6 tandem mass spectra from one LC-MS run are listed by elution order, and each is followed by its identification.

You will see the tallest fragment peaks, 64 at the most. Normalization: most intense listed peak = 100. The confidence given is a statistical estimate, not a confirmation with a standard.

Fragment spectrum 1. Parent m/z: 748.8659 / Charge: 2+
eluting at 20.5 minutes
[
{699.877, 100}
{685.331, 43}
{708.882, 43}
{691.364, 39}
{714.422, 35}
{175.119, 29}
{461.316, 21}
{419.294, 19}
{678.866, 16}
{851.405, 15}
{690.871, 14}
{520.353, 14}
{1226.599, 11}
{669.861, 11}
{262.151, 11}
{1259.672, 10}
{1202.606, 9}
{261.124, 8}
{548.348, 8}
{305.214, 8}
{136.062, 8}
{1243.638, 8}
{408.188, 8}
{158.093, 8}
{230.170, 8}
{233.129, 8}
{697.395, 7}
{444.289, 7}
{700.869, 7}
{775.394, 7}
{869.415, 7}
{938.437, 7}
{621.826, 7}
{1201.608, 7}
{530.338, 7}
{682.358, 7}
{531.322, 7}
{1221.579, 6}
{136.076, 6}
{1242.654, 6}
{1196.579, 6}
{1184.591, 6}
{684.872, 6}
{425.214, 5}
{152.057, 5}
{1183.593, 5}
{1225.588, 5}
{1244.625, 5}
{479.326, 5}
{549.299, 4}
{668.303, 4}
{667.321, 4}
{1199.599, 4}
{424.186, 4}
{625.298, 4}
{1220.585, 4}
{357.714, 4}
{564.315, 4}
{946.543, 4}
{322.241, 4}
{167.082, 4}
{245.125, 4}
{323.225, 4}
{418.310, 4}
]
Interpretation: (+304.21)-RSPS(+79.97)PYYSR
Confidence in the match: 99%
Fragment ions:
[
{699.877, 100} = p-H3PO4++
{685.331, 43} = y5
{708.882, 43} = unknown
{691.364, 39} = unknown
{714.422, 35} = b4-H3PO4
{175.119, 29} = y1
{461.316, 21} = b1
{419.294, 19} = unknown
{678.866, 16} = unknown
{851.405, 15} = y7-H3PO4
{690.871, 14} = unknown
{520.353, 14} = a2
{1226.599, 11} = unknown
{669.861, 11} = unknown
{262.151, 11} = y2
{1259.672, 10} = unknown
{1202.606, 9} = unknown
{261.124, 8} = int(PY)
{548.348, 8} = b2
{305.214, 8} = intact tag
{136.062, 8} = unknown
{1243.638, 8} = unknown
{408.188, 8} = y3-NH3
{158.093, 8} = y1-NH3
{230.170, 8} = unknown
{233.129, 8} = int(PY-CO)
{697.395, 7} = unknown
{444.289, 7} = unknown
{700.869, 7} = unknown
{775.394, 7} = unknown
{869.415, 7} = unknown
{938.437, 7} = y8-H3PO4
{621.826, 7} = unknown
{1201.608, 7} = unknown
{530.338, 7} = b2-H2O
{682.358, 7} = unknown
{531.322, 7} = b2-NH3
{1221.579, 6} = unknown
{136.076, 6} = imm(Y)
{1242.654, 6} = unknown
{1196.579, 6} = unknown
{1184.591, 6} = unknown
{684.872, 6} = unknown
{425.214, 5} = y3
{152.057, 5} = unknown
{1183.593, 5} = unknown
{1225.588, 5} = unknown
{1244.625, 5} = unknown
{479.326, 5} = unknown
{549.299, 4} = unknown
{668.303, 4} = y5-NH3
{667.321, 4} = y5-H2O
{1199.599, 4} = unknown
{424.186, 4} = int(PYY)
{625.298, 4} = unknown
{1220.585, 4} = unknown
{357.714, 4} = b4-H3PO4++
{564.315, 4} = unknown
{946.543, 4} = unknown
{322.241, 4} = unknown
{167.082, 4} = unknown
{245.125, 4} = y2-NH3
{323.225, 4} = unknown
{418.310, 4} = unknown
]

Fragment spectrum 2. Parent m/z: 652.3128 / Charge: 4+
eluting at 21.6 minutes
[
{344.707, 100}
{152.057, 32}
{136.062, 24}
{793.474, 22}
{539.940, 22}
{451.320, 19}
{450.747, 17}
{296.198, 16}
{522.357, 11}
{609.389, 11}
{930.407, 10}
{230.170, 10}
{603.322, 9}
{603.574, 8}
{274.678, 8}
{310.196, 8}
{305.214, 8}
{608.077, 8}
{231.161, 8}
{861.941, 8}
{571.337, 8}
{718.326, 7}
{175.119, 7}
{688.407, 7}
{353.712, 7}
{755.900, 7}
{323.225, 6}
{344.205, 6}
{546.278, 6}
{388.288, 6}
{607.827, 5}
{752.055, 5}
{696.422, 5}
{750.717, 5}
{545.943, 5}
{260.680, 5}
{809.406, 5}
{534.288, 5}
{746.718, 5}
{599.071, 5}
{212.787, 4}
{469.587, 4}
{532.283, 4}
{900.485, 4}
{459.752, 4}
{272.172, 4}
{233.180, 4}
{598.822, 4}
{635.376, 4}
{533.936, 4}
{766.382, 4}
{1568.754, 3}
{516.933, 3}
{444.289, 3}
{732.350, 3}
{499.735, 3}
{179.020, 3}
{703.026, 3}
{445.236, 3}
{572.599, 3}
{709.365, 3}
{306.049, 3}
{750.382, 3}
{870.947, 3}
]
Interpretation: (+304.21)-RSAS(+79.97)PDYNRTNS(+79.97)PSSAK(+304.21)
Confidence in the match: 85%
Not ruled out: (+304.21)-RSAS(+79.97)PDYNRT(+79.97)NSPSSAK(+304.21), probability 15%
Fragment ions (best match):
[
{344.707, 100} = b4-H3PO4++
{152.057, 32} = unknown
{136.062, 24} = unknown
{793.474, 22} = y5
{539.940, 22} = unknown
{451.320, 19} = y1
{450.747, 17} = b6-H3PO4++
{296.198, 16} = unknown
{522.357, 11} = y2
{609.389, 11} = y3
{930.407, 10} = unknown
{230.170, 10} = unknown
{603.322, 9} = unknown
{603.574, 8} = unknown
{274.678, 8} = b2++
{310.196, 8} = b3++
{305.214, 8} = intact tag
{608.077, 8} = unknown
{231.161, 8} = b1++
{861.941, 8} = y13-H3PO4++
{571.337, 8} = unknown
{718.326, 7} = unknown
{175.119, 7} = unknown
{688.407, 7} = b4-H3PO4
{353.712, 7} = unknown
{755.900, 7} = y11-H3PO4++
{323.225, 6} = unknown
{344.205, 6} = unknown
{546.278, 6} = unknown
{388.288, 6} = unknown
{607.827, 5} = unknown
{752.055, 5} = unknown
{696.422, 5} = y4
{750.717, 5} = unknown
{545.943, 5} = unknown
{260.680, 5} = unknown
{809.406, 5} = unknown
{534.288, 5} = unknown
{746.718, 5} = unknown
{599.071, 5} = unknown
{212.787, 4} = unknown
{469.587, 4} = unknown
{532.283, 4} = b7-H3PO4++
{900.485, 4} = b6-H3PO4
{459.752, 4} = unknown
{272.172, 4} = unknown
{233.180, 4} = unknown
{598.822, 4} = unknown
{635.376, 4} = unknown
{533.936, 4} = unknown
{766.382, 4} = unknown
{1568.754, 3} = unknown
{516.933, 3} = unknown
{444.289, 3} = unknown
{732.350, 3} = unknown
{499.735, 3} = b6++
{179.020, 3} = unknown
{703.026, 3} = unknown
{445.236, 3} = unknown
{572.599, 3} = unknown
{709.365, 3} = unknown
{306.049, 3} = unknown
{750.382, 3} = unknown
{870.947, 3} = unknown
]

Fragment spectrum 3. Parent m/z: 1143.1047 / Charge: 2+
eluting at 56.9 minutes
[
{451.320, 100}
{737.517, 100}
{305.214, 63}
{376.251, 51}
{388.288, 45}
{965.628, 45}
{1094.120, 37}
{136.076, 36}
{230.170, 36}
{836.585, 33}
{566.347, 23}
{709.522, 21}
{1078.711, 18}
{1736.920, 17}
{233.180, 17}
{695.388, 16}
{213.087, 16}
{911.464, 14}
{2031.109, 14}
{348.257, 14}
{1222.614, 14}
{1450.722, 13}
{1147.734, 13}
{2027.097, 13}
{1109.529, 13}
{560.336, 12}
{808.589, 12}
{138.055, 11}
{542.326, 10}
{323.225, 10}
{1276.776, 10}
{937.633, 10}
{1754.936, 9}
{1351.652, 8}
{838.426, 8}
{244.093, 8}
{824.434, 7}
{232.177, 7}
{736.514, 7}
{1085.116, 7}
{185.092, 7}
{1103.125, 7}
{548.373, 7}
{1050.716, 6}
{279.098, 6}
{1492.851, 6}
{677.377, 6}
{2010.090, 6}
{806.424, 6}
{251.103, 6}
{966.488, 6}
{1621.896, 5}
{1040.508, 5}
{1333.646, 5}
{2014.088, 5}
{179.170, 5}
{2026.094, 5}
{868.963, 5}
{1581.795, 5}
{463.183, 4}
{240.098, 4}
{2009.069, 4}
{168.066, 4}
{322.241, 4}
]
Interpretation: (+304.21)-K(+304.21)VELS(+79.97)ESEEDK(+304.21)
Confidence in the match: 99%
Fragment ions:
[
{451.320, 100} = y1
{737.517, 100} = b1
{305.214, 63} = intact tag
{376.251, 51} = unknown
{388.288, 45} = unknown
{965.628, 45} = b3
{1094.120, 37} = p-H3PO4++
{136.076, 36} = unknown
{230.170, 36} = unknown
{836.585, 33} = b2
{566.347, 23} = y2
{709.522, 21} = a1
{1078.711, 18} = b4
{1736.920, 17} = b10-H3PO4
{233.180, 17} = unknown
{695.388, 16} = y3
{213.087, 16} = unknown
{911.464, 14} = y5
{2031.109, 14} = unknown
{348.257, 14} = unknown
{1222.614, 14} = y8-H3PO4
{1450.722, 13} = y10-H3PO4
{1147.734, 13} = b5-H3PO4
{2027.097, 13} = unknown
{1109.529, 13} = y7-H3PO4
{560.336, 12} = unknown
{808.589, 12} = a2
{138.055, 11} = unknown
{542.326, 10} = unknown
{323.225, 10} = unknown
{1276.776, 10} = b6-H3PO4
{937.633, 10} = a3
{1754.936, 9} = unknown
{1351.652, 8} = y9-H3PO4
{838.426, 8} = unknown
{244.093, 8} = unknown
{824.434, 7} = y4
{232.177, 7} = unknown
{736.514, 7} = unknown
{1085.116, 7} = unknown
{185.092, 7} = unknown
{1103.125, 7} = unknown
{548.373, 7} = unknown
{1050.716, 6} = a4
{279.098, 6} = unknown
{1492.851, 6} = b8-H3PO4
{677.377, 6} = y3-H2O
{2010.090, 6} = unknown
{806.424, 6} = y4-H2O
{251.103, 6} = unknown
{966.488, 6} = unknown
{1621.896, 5} = b9-H3PO4
{1040.508, 5} = y6
{1333.646, 5} = unknown
{2014.088, 5} = unknown
{179.170, 5} = unknown
{2026.094, 5} = unknown
{868.963, 5} = b10-H3PO4++
{1581.795, 5} = unknown
{463.183, 4} = unknown
{240.098, 4} = unknown
{2009.069, 4} = unknown
{168.066, 4} = unknown
{322.241, 4} = unknown
]

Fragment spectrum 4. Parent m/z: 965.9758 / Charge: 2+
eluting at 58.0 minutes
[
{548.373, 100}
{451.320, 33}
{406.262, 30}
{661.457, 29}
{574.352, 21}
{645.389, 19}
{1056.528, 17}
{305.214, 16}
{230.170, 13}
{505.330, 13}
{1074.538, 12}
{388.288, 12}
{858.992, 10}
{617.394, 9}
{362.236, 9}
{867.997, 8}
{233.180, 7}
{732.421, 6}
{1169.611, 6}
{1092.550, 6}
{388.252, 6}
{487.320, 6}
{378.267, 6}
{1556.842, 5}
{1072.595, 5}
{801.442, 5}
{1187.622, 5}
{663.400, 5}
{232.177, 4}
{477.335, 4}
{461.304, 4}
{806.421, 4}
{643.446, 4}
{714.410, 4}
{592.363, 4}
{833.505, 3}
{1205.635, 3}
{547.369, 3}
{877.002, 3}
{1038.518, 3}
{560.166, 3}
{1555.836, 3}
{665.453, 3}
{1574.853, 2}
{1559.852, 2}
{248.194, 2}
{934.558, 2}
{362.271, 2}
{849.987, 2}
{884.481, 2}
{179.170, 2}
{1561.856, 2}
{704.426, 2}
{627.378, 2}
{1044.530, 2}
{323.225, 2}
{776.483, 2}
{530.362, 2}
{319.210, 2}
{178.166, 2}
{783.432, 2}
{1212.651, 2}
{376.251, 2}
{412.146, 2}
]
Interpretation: (+304.21)-TVSAS(+79.97)S(+79.97)TGDLPK(+304.21)
Confidence in the match: 95%
Fragment ions:
[
{548.373, 100} = y2
{451.320, 33} = y1
{406.262, 30} = b1
{661.457, 29} = y3
{574.352, 21} = b3-H2O
{645.389, 19} = b4-H2O
{1056.528, 17} = unknown
{305.214, 16} = intact tag
{230.170, 13} = unknown
{505.330, 13} = b2
{1074.538, 12} = unknown
{388.288, 12} = unknown
{858.992, 10} = unknown
{617.394, 9} = unknown
{362.236, 9} = unknown
{867.997, 8} = unknown
{233.180, 7} = unknown
{732.421, 6} = b5-H3PO4
{1169.611, 6} = unknown
{1092.550, 6} = unknown
{388.252, 6} = unknown
{487.320, 6} = b2-H2O
{378.267, 6} = a1
{1556.842, 5} = unknown
{1072.595, 5} = unknown
{801.442, 5} = unknown
{1187.622, 5} = unknown
{663.400, 5} = b4
{232.177, 4} = unknown
{477.335, 4} = a2
{461.304, 4} = unknown
{806.421, 4} = unknown
{643.446, 4} = y3-H2O
{714.410, 4} = unknown
{592.363, 4} = b3
{833.505, 3} = y5
{1205.635, 3} = unknown
{547.369, 3} = unknown
{877.002, 3} = unknown
{1038.518, 3} = unknown
{560.166, 3} = unknown
{1555.836, 3} = unknown
{665.453, 3} = unknown
{1574.853, 2} = unknown
{1559.852, 2} = unknown
{248.194, 2} = unknown
{934.558, 2} = y6
{362.271, 2} = unknown
{849.987, 2} = unknown
{884.481, 2} = unknown
{179.170, 2} = unknown
{1561.856, 2} = unknown
{704.426, 2} = unknown
{627.378, 2} = unknown
{1044.530, 2} = unknown
{323.225, 2} = unknown
{776.483, 2} = y4
{530.362, 2} = y2-H2O
{319.210, 2} = unknown
{178.166, 2} = unknown
{783.432, 2} = unknown
{1212.651, 2} = unknown
{376.251, 2} = unknown
{412.146, 2} = unknown
]

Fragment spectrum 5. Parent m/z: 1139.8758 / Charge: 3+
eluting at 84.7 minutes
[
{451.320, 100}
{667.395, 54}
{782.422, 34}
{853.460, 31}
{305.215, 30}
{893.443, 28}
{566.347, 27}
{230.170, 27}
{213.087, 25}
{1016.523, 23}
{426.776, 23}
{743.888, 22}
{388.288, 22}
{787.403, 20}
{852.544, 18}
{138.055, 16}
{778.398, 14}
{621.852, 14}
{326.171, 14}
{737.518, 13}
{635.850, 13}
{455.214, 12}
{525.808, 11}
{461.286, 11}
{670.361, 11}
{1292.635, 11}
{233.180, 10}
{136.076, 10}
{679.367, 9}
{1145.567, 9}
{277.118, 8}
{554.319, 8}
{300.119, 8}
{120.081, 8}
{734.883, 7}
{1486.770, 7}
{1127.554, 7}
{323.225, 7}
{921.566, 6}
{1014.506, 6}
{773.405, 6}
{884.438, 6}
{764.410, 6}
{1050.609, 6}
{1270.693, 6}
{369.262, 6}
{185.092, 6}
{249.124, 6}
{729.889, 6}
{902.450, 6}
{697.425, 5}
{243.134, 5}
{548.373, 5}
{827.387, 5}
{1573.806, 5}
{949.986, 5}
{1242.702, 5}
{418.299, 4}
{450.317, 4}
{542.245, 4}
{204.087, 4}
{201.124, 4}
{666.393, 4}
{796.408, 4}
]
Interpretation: (+304.21)-K(+304.21)DS(+79.97)EGYSESPDLEFEYADTDK(+304.21)
Confidence in the match: 99%
Fragment ions:
[
{451.320, 100} = y1
{667.395, 54} = y3
{782.422, 34} = y4
{853.460, 31} = y5
{305.215, 30} = intact tag
{893.443, 28} = b11-H3PO4++
{566.347, 27} = y2
{230.170, 27} = unknown
{213.087, 25} = int(PD)
{1016.523, 23} = y6
{426.776, 23} = b2++
{743.888, 22} = b8-H3PO4++
{388.288, 22} = unknown
{787.403, 20} = b9-H3PO4++
{852.544, 18} = b2
{138.055, 16} = unknown
{778.398, 14} = unknown
{621.852, 14} = unknown
{326.171, 14} = int(PDL)
{737.518, 13} = b1
{635.850, 13} = b6-H3PO4++
{455.214, 12} = int(PDLE)
{525.808, 11} = b4-H3PO4++
{461.286, 11} = b3-H3PO4++
{670.361, 11} = unknown
{1292.635, 11} = y8
{233.180, 10} = unknown
{136.076, 10} = imm(Y)
{679.367, 9} = b7-H3PO4++
{1145.567, 9} = y7
{277.118, 8} = int(EF)
{554.319, 8} = b5-H3PO4++
{300.119, 8} = int(SPD)
{120.081, 8} = imm(F)
{734.883, 7} = unknown
{1486.770, 7} = b8-H3PO4
{1127.554, 7} = y7-H2O
{323.225, 7} = unknown
{921.566, 6} = b3-H3PO4
{1014.506, 6} = b13-H3PO4++
{773.405, 6} = unknown
{884.438, 6} = unknown
{764.410, 6} = y4-H2O
{1050.609, 6} = b4-H3PO4
{1270.693, 6} = b6-H3PO4
{369.262, 6} = b1++
{185.092, 6} = int(SP)
{249.124, 6} = int(EF-CO)
{729.889, 6} = unknown
{902.450, 6} = unknown
{697.425, 5} = unknown
{243.134, 5} = int(LE)
{548.373, 5} = unknown
{827.387, 5} = b9-H2O++
{1573.806, 5} = b9-H3PO4
{949.986, 5} = b12-H3PO4++
{1242.702, 5} = unknown
{418.299, 4} = unknown
{450.317, 4} = unknown
{542.245, 4} = unknown
{204.087, 4} = unknown
{201.124, 4} = unknown
{666.393, 4} = unknown
{796.408, 4} = unknown
]

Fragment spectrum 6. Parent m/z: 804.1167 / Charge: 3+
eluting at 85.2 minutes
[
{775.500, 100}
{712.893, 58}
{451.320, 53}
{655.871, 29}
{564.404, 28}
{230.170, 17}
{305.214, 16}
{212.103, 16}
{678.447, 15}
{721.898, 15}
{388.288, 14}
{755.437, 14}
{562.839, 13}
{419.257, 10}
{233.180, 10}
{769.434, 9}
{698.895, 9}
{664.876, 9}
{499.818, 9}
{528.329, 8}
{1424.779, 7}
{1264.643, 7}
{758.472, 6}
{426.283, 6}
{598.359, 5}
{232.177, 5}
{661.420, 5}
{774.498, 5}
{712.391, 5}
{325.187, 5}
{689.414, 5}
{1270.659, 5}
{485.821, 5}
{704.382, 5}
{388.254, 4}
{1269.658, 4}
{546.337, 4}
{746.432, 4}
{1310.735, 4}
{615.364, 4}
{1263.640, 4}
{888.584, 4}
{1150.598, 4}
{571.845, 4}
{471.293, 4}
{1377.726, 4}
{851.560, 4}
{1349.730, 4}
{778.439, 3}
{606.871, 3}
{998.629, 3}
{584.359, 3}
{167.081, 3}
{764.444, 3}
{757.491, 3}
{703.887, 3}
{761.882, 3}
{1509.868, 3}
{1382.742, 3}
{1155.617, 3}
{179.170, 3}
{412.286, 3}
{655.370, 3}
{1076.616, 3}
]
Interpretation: (+304.21)-NK(+304.21)FGS(+79.97)ADNIPNLK(+304.21)
Confidence in the match: 99%
Fragment ions:
[
{775.500, 100} = y4
{712.893, 58} = b8-H3PO4++
{451.320, 53} = y1
{655.871, 29} = b7-H3PO4++
{564.404, 28} = y2
{230.170, 17} = unknown
{305.214, 16} = intact tag
{212.103, 16} = int(PN)
{678.447, 15} = y3
{721.898, 15} = unknown
{388.288, 14} = unknown
{755.437, 14} = unknown
{562.839, 13} = b5-H3PO4++
{419.257, 10} = b1
{233.180, 10} = unknown
{769.434, 9} = b9-H3PO4++
{698.895, 9} = unknown
{664.876, 9} = unknown
{499.818, 9} = b3++
{528.329, 8} = b4++
{1424.779, 7} = b8-H3PO4
{1264.643, 7} = unknown
{758.472, 6} = y4-NH3
{426.283, 6} = b2++
{598.359, 5} = b6-H3PO4++
{232.177, 5} = unknown
{661.420, 5} = y3-NH3
{774.498, 5} = unknown
{712.391, 5} = unknown
{325.187, 5} = int(NIP)
{689.414, 5} = unknown
{1270.659, 5} = unknown
{485.821, 5} = unknown
{704.382, 5} = unknown
{388.254, 4} = y4++
{1269.658, 4} = unknown
{546.337, 4} = unknown
{746.432, 4} = unknown
{1310.735, 4} = b7-H3PO4
{615.364, 4} = unknown
{1263.640, 4} = unknown
{888.584, 4} = y5
{1150.598, 4} = unknown
{571.845, 4} = unknown
{471.293, 4} = unknown
{1377.726, 4} = unknown
{851.560, 4} = b2
{1349.730, 4} = unknown
{778.439, 3} = unknown
{606.871, 3} = unknown
{998.629, 3} = b3
{584.359, 3} = unknown
{167.081, 3} = unknown
{764.444, 3} = unknown
{757.491, 3} = y4-H2O
{703.887, 3} = unknown
{761.882, 3} = b8++
{1509.868, 3} = unknown
{1382.742, 3} = unknown
{1155.617, 3} = unknown
{179.170, 3} = unknown
{412.286, 3} = unknown
{655.370, 3} = unknown
{1076.616, 3} = unknown
]

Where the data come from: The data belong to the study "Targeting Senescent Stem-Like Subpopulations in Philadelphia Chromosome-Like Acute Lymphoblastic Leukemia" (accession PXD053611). The biological source of the sample is Mus musculus. The study looks for mechanisms of therapeutic escape in CRLF2-rearranged Ph-like acute lymphoblastic leukemia patient-derived xenografts treated in vivo with the JAK inhibitor ruxolitinib. Leukemia cells harvested at five treatment timepoints from two xenograft models were combined in one TMT16 phosphoproteomics pool. The pool was fractionated, and each run is one fraction. Experimental condition: run type: fraction series; material: leukemia cells from xenograft; health: CRLF2-rearranged Ph-like B-cell acute lymphoblastic leukemia; treatment: ruxolitinib in vivo; extract: TiO2 phosphopeptide enrichment; mixed channels: ruxolitinib 0, 3, 7, 28, 56 days in two xenograft models; fraction: 16. The protease here was trypsin. These are HCD spectra acquired on Q Exactive HF.